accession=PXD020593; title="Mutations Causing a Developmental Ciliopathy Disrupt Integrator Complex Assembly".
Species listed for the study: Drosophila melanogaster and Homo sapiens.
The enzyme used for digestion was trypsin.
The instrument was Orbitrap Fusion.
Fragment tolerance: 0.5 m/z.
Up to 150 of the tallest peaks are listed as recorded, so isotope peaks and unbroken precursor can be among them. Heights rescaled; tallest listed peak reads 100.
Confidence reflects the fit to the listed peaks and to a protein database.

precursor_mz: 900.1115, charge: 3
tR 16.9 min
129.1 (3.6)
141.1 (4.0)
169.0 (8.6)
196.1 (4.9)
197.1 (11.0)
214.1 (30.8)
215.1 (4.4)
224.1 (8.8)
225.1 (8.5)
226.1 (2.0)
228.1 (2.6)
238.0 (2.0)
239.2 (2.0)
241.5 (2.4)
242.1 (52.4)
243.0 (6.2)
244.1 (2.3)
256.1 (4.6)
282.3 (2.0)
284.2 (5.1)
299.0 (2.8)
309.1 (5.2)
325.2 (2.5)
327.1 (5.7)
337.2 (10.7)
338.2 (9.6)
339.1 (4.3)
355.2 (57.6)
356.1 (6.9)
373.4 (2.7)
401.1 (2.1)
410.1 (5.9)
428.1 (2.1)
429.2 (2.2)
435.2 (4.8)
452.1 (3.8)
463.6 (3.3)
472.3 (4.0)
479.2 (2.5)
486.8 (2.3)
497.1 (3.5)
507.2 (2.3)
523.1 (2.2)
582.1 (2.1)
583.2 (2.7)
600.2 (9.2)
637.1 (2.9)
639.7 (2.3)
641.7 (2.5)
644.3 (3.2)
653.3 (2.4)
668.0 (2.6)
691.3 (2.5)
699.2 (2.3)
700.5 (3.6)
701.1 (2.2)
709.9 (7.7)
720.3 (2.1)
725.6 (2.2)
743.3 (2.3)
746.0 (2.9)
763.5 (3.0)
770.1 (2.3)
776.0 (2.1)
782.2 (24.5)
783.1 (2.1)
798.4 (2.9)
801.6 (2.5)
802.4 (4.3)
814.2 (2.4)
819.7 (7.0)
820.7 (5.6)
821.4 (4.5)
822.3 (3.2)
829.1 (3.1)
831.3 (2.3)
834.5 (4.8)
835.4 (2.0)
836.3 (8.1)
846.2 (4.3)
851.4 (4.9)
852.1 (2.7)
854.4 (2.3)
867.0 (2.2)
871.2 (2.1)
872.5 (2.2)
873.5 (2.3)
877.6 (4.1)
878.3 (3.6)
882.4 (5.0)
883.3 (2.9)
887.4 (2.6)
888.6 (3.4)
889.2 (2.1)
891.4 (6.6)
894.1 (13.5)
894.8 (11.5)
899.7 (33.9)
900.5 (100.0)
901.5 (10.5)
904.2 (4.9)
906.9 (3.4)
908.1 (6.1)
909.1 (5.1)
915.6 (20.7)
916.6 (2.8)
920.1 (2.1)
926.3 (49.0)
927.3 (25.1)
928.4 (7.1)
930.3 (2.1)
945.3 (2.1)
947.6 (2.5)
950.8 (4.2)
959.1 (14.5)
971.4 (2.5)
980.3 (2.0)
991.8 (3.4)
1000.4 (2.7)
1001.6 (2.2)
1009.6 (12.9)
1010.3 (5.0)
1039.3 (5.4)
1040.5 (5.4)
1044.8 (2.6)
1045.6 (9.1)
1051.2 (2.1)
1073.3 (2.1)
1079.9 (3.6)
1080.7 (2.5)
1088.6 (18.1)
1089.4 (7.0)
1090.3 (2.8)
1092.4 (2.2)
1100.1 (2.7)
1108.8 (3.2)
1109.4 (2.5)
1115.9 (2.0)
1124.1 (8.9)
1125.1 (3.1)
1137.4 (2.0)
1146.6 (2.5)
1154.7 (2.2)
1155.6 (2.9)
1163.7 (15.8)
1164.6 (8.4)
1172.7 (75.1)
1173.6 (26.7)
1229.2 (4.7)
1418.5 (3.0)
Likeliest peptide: QLLPASATSPNQENAHLPGGDQSTHK, probability 99%
Matched intensity: 43% | Backbone bonds with an ion: 11 of 25 | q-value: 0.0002 | From protein: Protein suppressor of sable (su(sable), P22293) | Protein positions: 713-738 | Protein's organism: Drosophila melanogaster | Order not fixed by the main ion series: Q1-L2, S6-A7, P10-L17, P18-D21, S23-T24, H25-K26
Ions assigned: a2 214.1, b2-H2O 224.1, b2 242.1, y2 284.2, b3-H2O 337.2, b3 355.2, b3 isotope 356.1, y4 472.3, y5 600.2, y23+++ 782.2, y24+++ 819.7, precursor-H2O+++ 894.1, y17++ 915.6, y9 926.3, y9 isotope 927.3, y18++ 959.1, y19++ 1009.6, y21++ 1088.6, y22++ 1124.1, y23-H2O++ 1163.7, y23++ 1172.7